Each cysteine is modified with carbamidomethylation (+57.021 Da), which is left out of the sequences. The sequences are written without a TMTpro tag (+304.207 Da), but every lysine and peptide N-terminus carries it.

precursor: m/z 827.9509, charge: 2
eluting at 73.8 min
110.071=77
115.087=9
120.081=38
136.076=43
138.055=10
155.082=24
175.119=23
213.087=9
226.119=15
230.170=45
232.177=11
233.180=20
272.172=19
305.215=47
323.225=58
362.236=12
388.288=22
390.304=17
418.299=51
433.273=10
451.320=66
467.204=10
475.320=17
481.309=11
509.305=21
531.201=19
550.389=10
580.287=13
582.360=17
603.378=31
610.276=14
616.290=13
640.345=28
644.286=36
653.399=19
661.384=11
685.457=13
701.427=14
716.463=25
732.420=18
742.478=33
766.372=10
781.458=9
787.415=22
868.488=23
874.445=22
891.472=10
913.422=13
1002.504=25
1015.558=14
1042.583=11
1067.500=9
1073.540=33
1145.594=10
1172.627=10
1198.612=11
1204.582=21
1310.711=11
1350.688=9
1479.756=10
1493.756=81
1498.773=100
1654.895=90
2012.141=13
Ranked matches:
#1 GFMFSQAMK, probability 99%
Chemical formula: C63[13C]14H121N13[15N]4O18S2
Monoisotopic mass: 1653.8868 Da
Bond coverage: 8 of 8
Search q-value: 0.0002
Observed mass: 1653.887 Da
Interpreted peaks:
m/z 451.320: y_1
m/z 582.360: y_2
m/z 653.399: y_3
m/z 781.458: y_4
m/z 868.488: y_5
m/z 1015.558: y_6
m/z 362.236: b_1
m/z 509.305: b_2
m/z 640.345: b_3
m/z 787.415: b_4
m/z 874.445: b_5
m/z 1002.504: b_6
m/z 1073.540: b_7
m/z 1204.582: b_8
m/z 481.309: a_2
m/z 1654.895: p
m/z 120.081: immonium F
m/z 305.215: intact tag

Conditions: Organism of origin: Rattus norvegicus. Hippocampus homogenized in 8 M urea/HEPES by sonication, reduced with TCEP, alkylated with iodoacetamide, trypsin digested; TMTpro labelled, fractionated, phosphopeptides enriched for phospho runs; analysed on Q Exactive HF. Enzymatic digestion was performed using trypsin. Instrument of acquisition: Q Exactive HF.